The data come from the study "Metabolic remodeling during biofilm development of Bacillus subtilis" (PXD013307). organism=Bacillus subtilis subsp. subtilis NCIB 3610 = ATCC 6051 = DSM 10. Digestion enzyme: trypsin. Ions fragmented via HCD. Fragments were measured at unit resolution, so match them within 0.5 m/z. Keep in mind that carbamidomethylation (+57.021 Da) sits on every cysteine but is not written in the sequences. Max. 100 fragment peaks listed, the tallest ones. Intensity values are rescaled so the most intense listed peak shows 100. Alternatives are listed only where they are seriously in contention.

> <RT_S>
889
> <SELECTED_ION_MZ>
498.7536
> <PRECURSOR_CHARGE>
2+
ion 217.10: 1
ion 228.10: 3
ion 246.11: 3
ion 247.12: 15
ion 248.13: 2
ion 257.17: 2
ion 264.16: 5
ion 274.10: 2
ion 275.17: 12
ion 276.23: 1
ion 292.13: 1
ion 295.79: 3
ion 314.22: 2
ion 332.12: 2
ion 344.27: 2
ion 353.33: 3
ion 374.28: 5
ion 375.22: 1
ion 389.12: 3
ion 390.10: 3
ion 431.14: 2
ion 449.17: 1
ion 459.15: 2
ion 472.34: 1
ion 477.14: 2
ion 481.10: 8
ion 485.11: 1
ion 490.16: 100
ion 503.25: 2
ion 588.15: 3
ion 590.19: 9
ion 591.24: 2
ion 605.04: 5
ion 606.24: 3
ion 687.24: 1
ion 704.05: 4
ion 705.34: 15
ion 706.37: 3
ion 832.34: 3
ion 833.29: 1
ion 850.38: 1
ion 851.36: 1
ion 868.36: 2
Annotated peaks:
| m/z | ion |
|---|---|
| 275.17 | y2 |
| 374.28 | y3 |
| 503.25 | y4 |
| 590.19 | y5 |
| 295.79 | y5++ |
| 705.34 | y6 |
| 353.33 | y6++ |
| 868.36 | y7 |
| 389.12 | b3-H2O |
| 390.10 | b3-NH3 |
| 477.14 | b4-NH3 |
| 832.34 | b7-H2O |
| 264.16 | a2 |
| 490.16 | prec-H2O++ |
| 375.22 | y3 iso1 |
| 591.24 | y5 iso1 |
| 706.37 | y6 iso1 |
Sequence: QYDSEVKK, almost certain, 99%
PTMs: none; Chemical formula: C43H69N11O16; Explained intensity: 71%; Source protein: Flotillin-like protein FloT (floT, O32076); Residues: 313-320; Observed mass: 995.493 Da; Order taken from the database: none